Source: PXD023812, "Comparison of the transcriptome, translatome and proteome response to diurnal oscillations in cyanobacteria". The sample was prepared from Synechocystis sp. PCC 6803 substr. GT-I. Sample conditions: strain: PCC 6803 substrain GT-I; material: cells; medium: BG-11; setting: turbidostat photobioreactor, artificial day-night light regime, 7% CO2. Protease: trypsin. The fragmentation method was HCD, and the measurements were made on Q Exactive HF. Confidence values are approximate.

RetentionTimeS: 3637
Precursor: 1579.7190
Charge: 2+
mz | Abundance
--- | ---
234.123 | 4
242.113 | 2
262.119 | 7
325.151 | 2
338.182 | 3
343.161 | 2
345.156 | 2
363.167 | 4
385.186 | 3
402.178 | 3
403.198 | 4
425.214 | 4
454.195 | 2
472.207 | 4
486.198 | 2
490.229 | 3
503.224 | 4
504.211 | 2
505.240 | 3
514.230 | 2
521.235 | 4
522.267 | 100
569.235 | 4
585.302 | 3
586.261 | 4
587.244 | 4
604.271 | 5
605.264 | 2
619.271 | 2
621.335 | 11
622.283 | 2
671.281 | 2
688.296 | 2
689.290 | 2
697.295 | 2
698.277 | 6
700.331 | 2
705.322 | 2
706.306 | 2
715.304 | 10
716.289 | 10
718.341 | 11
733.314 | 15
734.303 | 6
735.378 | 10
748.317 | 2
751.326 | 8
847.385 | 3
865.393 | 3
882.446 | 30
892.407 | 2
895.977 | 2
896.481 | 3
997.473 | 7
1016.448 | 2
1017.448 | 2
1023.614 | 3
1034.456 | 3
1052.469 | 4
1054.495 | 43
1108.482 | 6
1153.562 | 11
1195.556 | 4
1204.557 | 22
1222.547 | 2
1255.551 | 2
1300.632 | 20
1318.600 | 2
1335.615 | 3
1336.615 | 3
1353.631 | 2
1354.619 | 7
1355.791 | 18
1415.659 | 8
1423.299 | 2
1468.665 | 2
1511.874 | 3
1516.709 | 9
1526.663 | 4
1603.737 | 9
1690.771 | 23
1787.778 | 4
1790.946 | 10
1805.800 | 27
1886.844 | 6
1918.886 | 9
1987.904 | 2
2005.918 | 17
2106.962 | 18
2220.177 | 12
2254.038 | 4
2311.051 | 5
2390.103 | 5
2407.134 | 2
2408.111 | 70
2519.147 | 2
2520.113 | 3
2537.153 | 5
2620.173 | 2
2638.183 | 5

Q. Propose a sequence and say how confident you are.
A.
1. NFTGTTEPGFTSIN(deam)SSTDFVGDFNVPSYR [0.99]

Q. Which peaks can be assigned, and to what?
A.
y4	522.267
y22	2408.111
y9	1054.495
y7	882.446
y16	1805.800
y15	1690.771
y22++	1204.557
y11	1300.632
y19	2106.962
y18	2005.918
b7-H2O	733.314
y10	1153.562
y5	621.335
y6	735.378
y14	1603.737
y13	1516.709
y17	1918.886
b7	751.326
y12	1415.659
b2	262.119
y8	997.473
b7-NH3	734.303
y24	2638.183
y21	2311.051
b6-H2O	604.271
y23	2537.153
y22-H2O	2390.103
b10	1052.469
y20	2254.038
a2	234.123
internal PGFT	403.198
b5-H2O	503.224
b5	521.235
b3	363.167
y3	425.214
y16-H2O	1787.778
y22-H2O++	1195.556
b13-NH3	1336.615
y4-NH3	505.240
b10-H2O	1034.456
b4-H2O	402.178
b13-H2O	1335.615
internal PGFTS	490.229
y2	338.182
b13	1353.631
y23-H2O	2519.147
b6	622.283
y18-H2O	1987.904
b3-H2O	345.156
b12-H2O	1222.547
b5-NH3	504.211
b14	1468.665

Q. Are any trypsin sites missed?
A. No missed sites.